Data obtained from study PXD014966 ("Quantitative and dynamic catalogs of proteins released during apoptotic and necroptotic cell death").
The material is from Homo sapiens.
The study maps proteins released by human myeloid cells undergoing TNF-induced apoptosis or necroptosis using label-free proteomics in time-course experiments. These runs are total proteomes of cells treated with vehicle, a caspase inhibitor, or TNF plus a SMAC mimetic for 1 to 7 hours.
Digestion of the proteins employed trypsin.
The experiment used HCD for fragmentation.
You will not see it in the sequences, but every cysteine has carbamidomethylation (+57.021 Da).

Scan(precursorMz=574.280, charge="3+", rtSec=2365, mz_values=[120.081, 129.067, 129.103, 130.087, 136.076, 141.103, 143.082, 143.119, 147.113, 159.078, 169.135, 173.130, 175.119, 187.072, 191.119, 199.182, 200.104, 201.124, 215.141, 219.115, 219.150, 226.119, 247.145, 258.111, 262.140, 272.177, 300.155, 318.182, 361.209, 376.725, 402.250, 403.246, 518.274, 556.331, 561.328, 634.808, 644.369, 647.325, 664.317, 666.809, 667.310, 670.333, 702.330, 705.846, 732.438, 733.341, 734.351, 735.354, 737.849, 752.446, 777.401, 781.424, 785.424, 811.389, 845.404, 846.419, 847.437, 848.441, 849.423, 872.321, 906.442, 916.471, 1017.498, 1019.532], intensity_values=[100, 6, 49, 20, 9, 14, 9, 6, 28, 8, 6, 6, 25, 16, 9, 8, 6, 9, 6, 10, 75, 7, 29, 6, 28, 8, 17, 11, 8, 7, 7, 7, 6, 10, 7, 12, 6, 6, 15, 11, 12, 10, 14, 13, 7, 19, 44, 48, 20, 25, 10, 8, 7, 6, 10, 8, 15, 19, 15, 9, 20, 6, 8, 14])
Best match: VFAAGEETAHM[Oxidation]SLVDK (0.99)
PTMs: oxidation on M11
Chemical formula: C74H117N19O26S
Calculated monoisotopic mass: 1719.8138 Da
From protein: Replication factor C subunit 1 (RFC1, P35251)
Protein positions: 855-870
Protein's organism: Homo sapiens
Precursor neutral mass: 1719.818 Da
Fragment annotation: 120.081 (imm F), 219.150 (a_2), 129.103 (y_1-H2O), 247.145 (b_2), 147.113 (y_1), 262.140 (y_2), 130.087 (y_1-NH3), 737.849 (y_14²⁺), 702.330 (y_13²⁺), 705.846 (y_14-CH4SO²⁺), 634.808 (y_12-CH4SO²⁺), 667.310 (y_12²⁺+i), 318.182 (b_3), 666.809 (y_12²⁺), 670.333 (y_13-CH4SO²⁺), 781.424 (y_7-CH4SO), 1017.498 (y_9), 361.209 (y_3), 561.328 (y_5), 811.389 (y_15²⁺), 200.104 (int AAG), 258.111 (int AGE)